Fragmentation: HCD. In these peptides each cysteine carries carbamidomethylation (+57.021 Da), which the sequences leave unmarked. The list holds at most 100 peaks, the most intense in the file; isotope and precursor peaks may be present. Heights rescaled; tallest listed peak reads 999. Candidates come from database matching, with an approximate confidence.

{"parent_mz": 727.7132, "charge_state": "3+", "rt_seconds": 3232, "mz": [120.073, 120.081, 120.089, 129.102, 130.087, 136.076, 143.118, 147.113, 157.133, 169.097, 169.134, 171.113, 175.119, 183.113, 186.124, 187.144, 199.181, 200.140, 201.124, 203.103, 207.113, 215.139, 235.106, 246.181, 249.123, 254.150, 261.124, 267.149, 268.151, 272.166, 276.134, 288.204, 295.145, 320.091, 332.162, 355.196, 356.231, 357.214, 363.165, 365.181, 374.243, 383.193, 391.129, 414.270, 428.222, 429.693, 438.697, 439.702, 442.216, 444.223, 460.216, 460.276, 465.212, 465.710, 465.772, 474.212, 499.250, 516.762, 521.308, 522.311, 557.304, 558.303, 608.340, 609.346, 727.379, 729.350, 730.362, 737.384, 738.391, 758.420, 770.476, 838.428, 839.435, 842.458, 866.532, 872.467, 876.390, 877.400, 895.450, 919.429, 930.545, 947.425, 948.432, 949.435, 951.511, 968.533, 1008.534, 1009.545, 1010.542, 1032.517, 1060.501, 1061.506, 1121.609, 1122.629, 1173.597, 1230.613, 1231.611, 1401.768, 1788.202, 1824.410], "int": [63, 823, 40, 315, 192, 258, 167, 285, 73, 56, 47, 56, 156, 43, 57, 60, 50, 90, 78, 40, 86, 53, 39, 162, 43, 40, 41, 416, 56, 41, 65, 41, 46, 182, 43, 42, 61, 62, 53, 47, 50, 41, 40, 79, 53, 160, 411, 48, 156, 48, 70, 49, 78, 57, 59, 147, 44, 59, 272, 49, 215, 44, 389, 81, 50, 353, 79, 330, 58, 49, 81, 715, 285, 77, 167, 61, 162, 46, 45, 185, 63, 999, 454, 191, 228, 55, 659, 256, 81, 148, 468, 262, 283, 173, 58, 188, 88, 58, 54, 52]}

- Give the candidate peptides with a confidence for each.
  REGTIGDM[Oxidation]AILGITESFQVK
Reliability: 99%
Not ruled out: nothing close

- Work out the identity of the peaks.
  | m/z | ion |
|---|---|
| 147.113 | y1 |
| 246.181 | y2 |
| 374.243 | y3 |
| 521.308 | y4 |
| 608.340 | y5 |
| 737.384 | y6 |
| 838.428 | y7 |
| 951.511 | y8 |
| 1008.534 | y9 |
| 1121.609 | y10 |
| 444.223 | b4 |
| 557.304 | b5 |
| 729.350 | b7 |
| 365.181 | b7^2 |
| 876.390 | b8 |
| 438.697 | b8^2 |
| 947.425 | b9 |
| 474.212 | b9^2 |
| 1060.501 | b10 |
| 1173.597 | b11 |
| 1230.613 | b12 |
| 129.102 | y1-H2O |
| 130.087 | y1-NH3 |
| 356.231 | y3-H2O |
| 357.214 | y3-NH3 |
| 429.693 | b8-H2O^2 |
| 465.212 | b9-H2O^2 |
| 895.450 | b17-H2O^2 |
| 919.429 | a9 |
| 1032.517 | a10 |
| 143.118 | internal IG-CO |
| 171.113 | internal IG |
| 187.144 | internal TI-CO |
| 207.113 | internal SF-CO |
| 215.139 | internal TI |
| 235.106 | internal SF |
| 276.134 | internal FQ |
| 320.091 | internal GDM[Oxidation] |
| 332.162 | internal M[Oxidation]AI |
| 363.165 | internal SFQ |
| 391.129 | internal GDM[Oxidation]A |
| 120.081 | imm(F) |
| 465.710 | b9-H2O^2 M+1 |
| 522.311 | y4 M+1 |
| 558.303 | b5 M+1 |
| 609.346 | y5 M+1 |
| 738.391 | y6 M+1 |
| 839.435 | y7 M+1 |
| 877.400 | b8 M+1 |
| 948.432 | b9 M+1 |
| 949.435 | b9 M+2 |
| 1009.545 | y9 M+1 |
| 1010.542 | y9 M+2 |
| 1061.506 | b10 M+1 |
| 1231.611 | b12 M+1 |

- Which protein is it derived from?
  T-complex protein 1 subunit beta (CCT2, P78371), residues 481 to 500.

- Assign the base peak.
  At m/z 947.425: b9, corresponding to the first 9 residues (REGTIGDMA), charge 1+.